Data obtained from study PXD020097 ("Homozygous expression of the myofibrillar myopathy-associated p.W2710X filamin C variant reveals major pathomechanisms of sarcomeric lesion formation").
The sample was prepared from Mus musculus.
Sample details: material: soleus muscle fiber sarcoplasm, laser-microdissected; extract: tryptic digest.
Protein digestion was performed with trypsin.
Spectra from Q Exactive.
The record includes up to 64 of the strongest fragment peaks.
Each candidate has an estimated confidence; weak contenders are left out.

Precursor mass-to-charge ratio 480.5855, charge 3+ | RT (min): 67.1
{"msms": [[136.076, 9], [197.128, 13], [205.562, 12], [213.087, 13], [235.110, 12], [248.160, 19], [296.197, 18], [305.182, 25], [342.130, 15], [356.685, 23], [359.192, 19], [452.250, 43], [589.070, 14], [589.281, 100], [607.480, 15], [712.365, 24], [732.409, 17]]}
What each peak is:
ion	m/z
y3	305.18
y4	452.25
y6	712.37
y6++	356.69
b2-H2O	197.13
b3-H2O	296.20
immonium Y	136.08
First choice: LTVLEGDPYFTGK
P(correct): 90%
Molecular formula: C67H102N14O21 | Calculated mass: 1438.7344 Da | Precursor mass error: +0.2 ppm | Explained intensity: 40% | From protein: Titin (Ttn, A2ASS6)